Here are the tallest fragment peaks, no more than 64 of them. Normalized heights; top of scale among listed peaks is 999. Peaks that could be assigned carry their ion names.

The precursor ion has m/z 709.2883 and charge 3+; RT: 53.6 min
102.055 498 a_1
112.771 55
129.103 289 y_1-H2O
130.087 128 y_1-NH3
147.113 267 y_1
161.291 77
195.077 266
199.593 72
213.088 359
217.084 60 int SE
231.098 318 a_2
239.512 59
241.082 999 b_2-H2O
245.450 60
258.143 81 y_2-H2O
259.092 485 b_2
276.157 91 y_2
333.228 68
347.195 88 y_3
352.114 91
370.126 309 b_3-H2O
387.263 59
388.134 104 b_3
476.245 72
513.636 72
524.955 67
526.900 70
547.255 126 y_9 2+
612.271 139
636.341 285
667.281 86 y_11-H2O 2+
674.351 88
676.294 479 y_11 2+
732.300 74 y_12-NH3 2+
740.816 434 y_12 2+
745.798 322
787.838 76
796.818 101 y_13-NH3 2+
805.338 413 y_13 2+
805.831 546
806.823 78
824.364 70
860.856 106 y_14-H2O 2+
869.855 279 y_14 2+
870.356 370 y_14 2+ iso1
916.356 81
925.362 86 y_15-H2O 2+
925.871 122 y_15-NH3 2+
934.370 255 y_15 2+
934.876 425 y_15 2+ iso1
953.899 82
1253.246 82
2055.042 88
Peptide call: EEEEEEEENRMSEEAEK (prob. 99%)
Monoisotopic mass: 2124.8277 Da
Explained intensity: 68%
Backbone bonds with an ion: 9 of 16
Protein: Protein FAM177A1 (FAM177A1, Q8N128)

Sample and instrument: The sample was obtained from Homo sapiens. Cleavage enzyme: trypsin. Ion dissociation was performed by HCD.